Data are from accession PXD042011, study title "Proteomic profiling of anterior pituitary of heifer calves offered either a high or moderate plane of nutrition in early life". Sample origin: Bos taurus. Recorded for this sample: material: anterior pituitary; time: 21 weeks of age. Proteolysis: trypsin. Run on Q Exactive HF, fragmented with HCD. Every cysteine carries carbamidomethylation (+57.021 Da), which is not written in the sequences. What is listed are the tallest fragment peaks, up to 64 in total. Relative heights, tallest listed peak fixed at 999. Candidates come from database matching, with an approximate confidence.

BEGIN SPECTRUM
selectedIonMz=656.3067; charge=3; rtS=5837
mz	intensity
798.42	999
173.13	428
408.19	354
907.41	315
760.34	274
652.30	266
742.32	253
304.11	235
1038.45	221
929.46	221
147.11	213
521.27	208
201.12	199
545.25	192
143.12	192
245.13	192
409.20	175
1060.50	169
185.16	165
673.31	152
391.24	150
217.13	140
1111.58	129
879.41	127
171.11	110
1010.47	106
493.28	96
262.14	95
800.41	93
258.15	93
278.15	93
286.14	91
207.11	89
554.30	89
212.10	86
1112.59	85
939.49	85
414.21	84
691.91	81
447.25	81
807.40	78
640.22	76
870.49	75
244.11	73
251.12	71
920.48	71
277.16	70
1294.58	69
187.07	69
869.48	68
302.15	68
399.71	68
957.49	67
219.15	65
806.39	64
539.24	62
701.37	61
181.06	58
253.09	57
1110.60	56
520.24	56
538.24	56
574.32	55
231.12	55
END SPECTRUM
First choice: ARDAMQSFMMPFYLMK
Confidence: almost certain
PTMs: none
Formula: C88H135N21O22S4
Error: +0.5 ppm
Backbone bonds with an ion: 12 of 15
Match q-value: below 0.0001
Organism: Bos taurus
Measured neutral mass: 1965.898 Da
Residues whose order the peaks leave open: A1-A4
Fragment ions:
ion	m/z
y6	798.42
internal-PFY	408.19
b8	907.41
b7	760.34
b7-H2O	742.32
b9	1038.45
y7	929.46
y1	147.11
internal-PFYL	521.27
b5	545.25
y8	1060.50
b6	673.31
y3	391.24
a8	879.41
y2	278.15
y4	554.30
b4	414.21
y6 2+	399.71
y5	701.37